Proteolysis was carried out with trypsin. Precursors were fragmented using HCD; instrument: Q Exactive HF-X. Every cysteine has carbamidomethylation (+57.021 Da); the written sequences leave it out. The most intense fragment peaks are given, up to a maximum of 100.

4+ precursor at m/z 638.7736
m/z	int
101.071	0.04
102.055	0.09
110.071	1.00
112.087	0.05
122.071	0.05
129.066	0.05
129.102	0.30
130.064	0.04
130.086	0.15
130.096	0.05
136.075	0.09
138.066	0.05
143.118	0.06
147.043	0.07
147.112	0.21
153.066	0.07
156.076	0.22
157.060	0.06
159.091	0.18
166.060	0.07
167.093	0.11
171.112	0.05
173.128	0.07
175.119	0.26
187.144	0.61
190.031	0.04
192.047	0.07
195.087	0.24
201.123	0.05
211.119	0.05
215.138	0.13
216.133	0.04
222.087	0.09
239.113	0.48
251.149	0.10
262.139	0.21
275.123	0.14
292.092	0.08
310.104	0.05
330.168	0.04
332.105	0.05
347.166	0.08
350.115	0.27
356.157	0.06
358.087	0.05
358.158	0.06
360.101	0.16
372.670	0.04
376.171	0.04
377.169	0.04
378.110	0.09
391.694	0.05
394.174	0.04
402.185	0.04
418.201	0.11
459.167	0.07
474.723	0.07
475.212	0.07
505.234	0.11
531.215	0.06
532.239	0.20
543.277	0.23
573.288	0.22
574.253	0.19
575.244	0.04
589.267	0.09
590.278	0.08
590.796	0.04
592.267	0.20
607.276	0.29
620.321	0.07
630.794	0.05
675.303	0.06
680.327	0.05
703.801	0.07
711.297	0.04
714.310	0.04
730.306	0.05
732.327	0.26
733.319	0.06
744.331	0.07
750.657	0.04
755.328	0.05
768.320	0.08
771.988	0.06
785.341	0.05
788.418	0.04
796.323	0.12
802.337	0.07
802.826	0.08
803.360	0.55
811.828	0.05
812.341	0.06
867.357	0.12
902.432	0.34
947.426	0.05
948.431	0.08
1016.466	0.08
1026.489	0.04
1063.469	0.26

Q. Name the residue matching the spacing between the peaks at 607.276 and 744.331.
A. The spacing comes out at 137.055. That corresponds to histidine (H), residue mass 137.059.

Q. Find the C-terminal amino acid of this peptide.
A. It is lysine (K).

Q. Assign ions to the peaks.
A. Q immonium = 101.071, E immonium = 102.055, H immonium = 110.071, y(1)-H2O = 129.102, y(1)-NH3 = 130.086, y(1) = 147.112, W immonium = 159.091, a(2) = 211.119, b(2) = 239.113, b(3)-H2O = 358.158, y(6)^2 = 372.670, b(3) = 376.171, b(8)^2 = 475.212, y(5)-CH4SO = 543.277, b(10)^2 = 589.267, y(5) = 607.276, b(12)^2 = 703.801, y(6) = 744.331, b(6) = 755.328, b(13)^2 = 768.320, y(19)^3 = 771.988, y(13)^2 = 802.337, b(14)-H2O^2 = 802.826, b(14)^2 = 811.828, b(7) = 812.341

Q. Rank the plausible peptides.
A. THHQNHGHVENDESWHPM[+15.9949]SEK - 0.99

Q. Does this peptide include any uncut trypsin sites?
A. No missed sites.

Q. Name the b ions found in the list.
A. b2, b3, b6, b7, b8, b10, b12, b13 and b14.